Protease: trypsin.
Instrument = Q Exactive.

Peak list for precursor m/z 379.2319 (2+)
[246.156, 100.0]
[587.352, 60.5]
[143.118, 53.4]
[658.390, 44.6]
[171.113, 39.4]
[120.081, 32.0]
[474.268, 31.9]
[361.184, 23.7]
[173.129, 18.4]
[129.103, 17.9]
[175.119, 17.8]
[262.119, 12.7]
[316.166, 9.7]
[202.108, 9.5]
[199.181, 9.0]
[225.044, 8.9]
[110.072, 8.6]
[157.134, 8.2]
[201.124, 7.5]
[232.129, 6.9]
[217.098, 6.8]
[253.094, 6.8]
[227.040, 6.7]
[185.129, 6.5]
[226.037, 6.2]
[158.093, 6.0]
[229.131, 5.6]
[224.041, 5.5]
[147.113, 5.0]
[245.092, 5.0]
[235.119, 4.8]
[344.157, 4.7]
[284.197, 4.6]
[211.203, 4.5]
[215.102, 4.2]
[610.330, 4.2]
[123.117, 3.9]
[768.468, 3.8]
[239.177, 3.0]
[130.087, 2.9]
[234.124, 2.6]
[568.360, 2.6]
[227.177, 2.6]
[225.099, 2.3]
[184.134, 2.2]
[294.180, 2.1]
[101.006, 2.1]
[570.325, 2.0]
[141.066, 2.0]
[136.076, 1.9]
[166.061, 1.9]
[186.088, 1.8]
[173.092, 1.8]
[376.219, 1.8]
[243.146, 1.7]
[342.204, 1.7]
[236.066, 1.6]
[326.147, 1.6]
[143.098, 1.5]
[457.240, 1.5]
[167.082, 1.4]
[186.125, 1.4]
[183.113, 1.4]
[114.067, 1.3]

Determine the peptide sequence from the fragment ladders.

For the precursor at m/z 379.2319 in charge state 2+, the neutral mass is 756.449 Da.

y-ion series, C-terminus onward, starting at 19.018 (water plus a proton):
y1 175.119: +156.101 = R
y2 246.156: +71.037 = A
y3 361.184: +115.028 = maybe D
y4 474.268: +113.084 = L/I
y5 587.352: +113.084 = L/I
y6 658.390: +71.038 = A
Mass difference, last y ion to MH+: 99.07 = V

Start at 1.007 (a proton) and follow the b series from the N-terminus:
b2 171.113: +170.106 = maybe A + V, or G + L/I; order not shown
b3 284.197: +113.084 = L/I

Partial sequence: VALL<115.028>AR. L is written for L/I.

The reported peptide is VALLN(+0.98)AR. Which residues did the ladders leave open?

The gap of 115.028 is N(+0.98), calculated 115.027.
Whole peptide: calculated 756.449 Da, measured 756.449.

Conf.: confident
Ion assignments: 175.119: y1+ | 246.156: y2+ | 361.184: y3+ | 474.268: y4+ | 587.352: y5+ | 294.180: y5++ | 658.390: y6+ | 171.113: b2+ | 284.197: b3+ | 158.093: y1-NH3+ | 229.131: y2-NH3+ | 344.157: y3-NH3+ | 457.240: y4-NH3+ | 570.325: y5-NH3+ | 143.118: a2+ | 157.134: int. AL-CO | 185.129: int. AL | 199.181: int. LL-CO | 227.177: int. LL | 342.204: int. LLN(+0.98)